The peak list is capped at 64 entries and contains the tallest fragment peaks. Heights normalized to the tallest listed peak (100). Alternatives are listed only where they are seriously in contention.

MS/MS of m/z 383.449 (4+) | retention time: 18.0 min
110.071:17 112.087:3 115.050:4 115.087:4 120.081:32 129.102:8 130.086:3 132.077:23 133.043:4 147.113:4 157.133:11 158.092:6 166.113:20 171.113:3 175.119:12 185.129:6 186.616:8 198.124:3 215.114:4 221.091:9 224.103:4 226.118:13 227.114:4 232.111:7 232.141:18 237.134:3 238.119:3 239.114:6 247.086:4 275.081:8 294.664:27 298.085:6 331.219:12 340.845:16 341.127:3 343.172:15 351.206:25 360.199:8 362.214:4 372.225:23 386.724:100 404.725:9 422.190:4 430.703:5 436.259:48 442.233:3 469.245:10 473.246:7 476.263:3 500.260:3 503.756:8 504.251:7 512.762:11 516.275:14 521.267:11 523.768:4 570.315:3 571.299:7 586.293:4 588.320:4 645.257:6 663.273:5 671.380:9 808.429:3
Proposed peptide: SRTQVVHESFQGR
ID confidence: 0.99
PTMs: none
Cleavages seen: 8 of 12
Observed mass: 1529.767 Da
Order taken from the database: S1-Q4
Peak labels:
m/z 110.071: immonium H
m/z 112.087: immonium R-NH3
m/z 120.081: immonium F
m/z 158.092: y1-NH3
m/z 175.119: y1
m/z 215.114: y2-NH3
m/z 227.114: b2-NH3
m/z 232.141: y2
m/z 343.172: y3-NH3
m/z 360.199: y3
m/z 404.725: b7^2+
m/z 422.190: y7-NH3^2+
m/z 430.703: y7^2+
m/z 469.245: b8^2+
m/z 473.246: b4
m/z 503.756: b9-H2O^2+
m/z 504.251: b9-NH3^2+
m/z 512.762: b9^2+
m/z 586.293: b10^2+
m/z 671.380: b6

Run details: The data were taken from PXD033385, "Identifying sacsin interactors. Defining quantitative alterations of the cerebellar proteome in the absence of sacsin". Organisms in this study: Homo sapiens and Mus musculus. Experimental condition: strain: C57BL/6; material: cerebellum; genotype: Sacs knockout; extract: whole tissue lysate (8 M urea); method: Orbitrap Exploris 480. Proteins were digested with trypsin. For these spectra the fragmentation method was HCD.